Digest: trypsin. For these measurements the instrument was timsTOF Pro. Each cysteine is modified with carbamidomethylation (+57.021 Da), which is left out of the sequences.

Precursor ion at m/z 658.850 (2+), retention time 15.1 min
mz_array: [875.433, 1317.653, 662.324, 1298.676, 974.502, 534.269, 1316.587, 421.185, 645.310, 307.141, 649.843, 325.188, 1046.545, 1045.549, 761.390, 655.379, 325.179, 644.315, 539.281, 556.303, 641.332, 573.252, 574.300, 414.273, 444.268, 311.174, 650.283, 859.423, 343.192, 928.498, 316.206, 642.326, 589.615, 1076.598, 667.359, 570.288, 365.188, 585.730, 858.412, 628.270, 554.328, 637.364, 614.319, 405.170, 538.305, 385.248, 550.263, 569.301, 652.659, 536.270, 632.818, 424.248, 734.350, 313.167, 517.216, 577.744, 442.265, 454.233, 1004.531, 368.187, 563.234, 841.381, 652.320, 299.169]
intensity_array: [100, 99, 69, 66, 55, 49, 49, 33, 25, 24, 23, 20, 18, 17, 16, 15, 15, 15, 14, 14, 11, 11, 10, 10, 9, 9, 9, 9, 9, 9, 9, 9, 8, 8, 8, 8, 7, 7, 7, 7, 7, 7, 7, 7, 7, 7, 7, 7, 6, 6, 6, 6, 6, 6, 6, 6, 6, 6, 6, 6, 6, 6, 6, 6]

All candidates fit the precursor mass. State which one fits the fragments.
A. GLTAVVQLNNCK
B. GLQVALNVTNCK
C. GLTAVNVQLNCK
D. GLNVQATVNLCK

Answer: C
How many b and y ions does each candidate match? 7 for A, 3 for B, 12 for C and 2 for D.

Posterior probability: 0.99
Peak labels:
307.141  y2 +CK
421.185  y3 +N
534.269  y4 +L
662.324  y5 +Q
761.390  y6 +V
875.433  y7 +N
974.502  y8 +V
1045.549  y9 +A
343.192  b4
442.265  b5 +V
556.303  b6 +N
655.379  b7 +V
645.310  y5-17
858.412  y7-17
325.188  b4-18
424.248  b5-18
538.305  b6-18
539.281  b6-17
637.364  b7-18
649.843  precursor-18^2
1046.545  y9 13C